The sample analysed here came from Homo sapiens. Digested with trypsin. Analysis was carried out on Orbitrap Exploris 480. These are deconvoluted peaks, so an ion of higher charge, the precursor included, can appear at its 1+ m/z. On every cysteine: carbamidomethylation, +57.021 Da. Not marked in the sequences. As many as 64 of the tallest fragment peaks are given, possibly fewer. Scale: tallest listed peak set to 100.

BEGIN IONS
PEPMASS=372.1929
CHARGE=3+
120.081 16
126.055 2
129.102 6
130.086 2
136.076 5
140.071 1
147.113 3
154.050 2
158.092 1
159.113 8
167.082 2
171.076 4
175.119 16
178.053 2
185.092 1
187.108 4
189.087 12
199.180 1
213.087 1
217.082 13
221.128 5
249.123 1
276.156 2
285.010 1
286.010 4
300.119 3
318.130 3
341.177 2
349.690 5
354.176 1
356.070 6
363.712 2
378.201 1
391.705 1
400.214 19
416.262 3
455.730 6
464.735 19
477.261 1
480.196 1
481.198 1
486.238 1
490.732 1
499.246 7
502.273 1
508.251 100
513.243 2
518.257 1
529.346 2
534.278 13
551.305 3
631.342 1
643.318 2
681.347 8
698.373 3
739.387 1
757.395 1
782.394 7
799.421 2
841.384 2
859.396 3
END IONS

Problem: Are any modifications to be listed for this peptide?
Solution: No, none to report.

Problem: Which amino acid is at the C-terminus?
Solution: Arginine, R.

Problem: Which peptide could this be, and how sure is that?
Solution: VSETFGYRR [secure]

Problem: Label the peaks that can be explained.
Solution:
  175.119 y1
  551.305 y4
  276.156 y4^2
  698.373 y5
  349.690 y5^2
  799.421 y6
  400.214 y6^2
  464.735 y7^2
  508.251 y8^2
  187.108 b2
  158.092 y1-NH3
  477.261 y3-NH3
  534.278 y4-NH3
  681.347 y5-NH3
  341.177 y5-NH3^2
  782.394 y6-NH3
  391.705 y6-NH3^2
  455.730 y7-H2O^2
  499.246 y8-H2O^2
  159.113 a2
  189.087 internal-SE-CO
  217.082 internal-SE
  221.128 internal-TF-CO
  249.123 internal-TF
  300.119 internal-SET-H2O
  318.130 internal-SET
  120.081 imm. F
  136.076 imm. Y

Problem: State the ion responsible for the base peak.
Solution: That's y8^2 at m/z 508.251, in other words the last 8 residues (SETFGYRR), charge 2+.

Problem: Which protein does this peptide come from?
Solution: Serine-protein kinase ATM (ATM, Q13315), residues 1197 to 1205.